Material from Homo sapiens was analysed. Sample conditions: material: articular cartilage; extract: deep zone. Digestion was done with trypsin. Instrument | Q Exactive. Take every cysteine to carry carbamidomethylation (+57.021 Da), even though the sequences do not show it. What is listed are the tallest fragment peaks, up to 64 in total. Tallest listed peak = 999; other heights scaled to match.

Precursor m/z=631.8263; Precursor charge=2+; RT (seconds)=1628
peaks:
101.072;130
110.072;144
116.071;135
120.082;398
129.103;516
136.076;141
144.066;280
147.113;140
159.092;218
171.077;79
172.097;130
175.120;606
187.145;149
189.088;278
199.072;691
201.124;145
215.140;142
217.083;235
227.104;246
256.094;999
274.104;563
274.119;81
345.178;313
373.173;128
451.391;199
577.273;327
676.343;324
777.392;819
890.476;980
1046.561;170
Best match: DTGVLTVSWER
Assignment confidence: 99%
PTMs: none
Chemical formula: C55H87N15O19
Calculated mass: 1261.6303 Da
Precursor mass error: +6.2 ppm
Share of listed intensity explained: 74%
From protein: Fibronectin (FN1, P02751)
Peptide ends: one end was not made by the enzyme
Explained peaks:
mz,ion
256.094,b3-18
890.476,y7
777.392,y6
199.072,b2-18
175.120,y1
274.104,b3
577.273,y4
676.343,y5
345.178,a4
189.088,a2
217.083,b2
159.092,W immonium
1046.561,y9
187.145,internal LT-28
201.124,internal TV
215.140,internal LT
373.173,b4
274.119,internal SW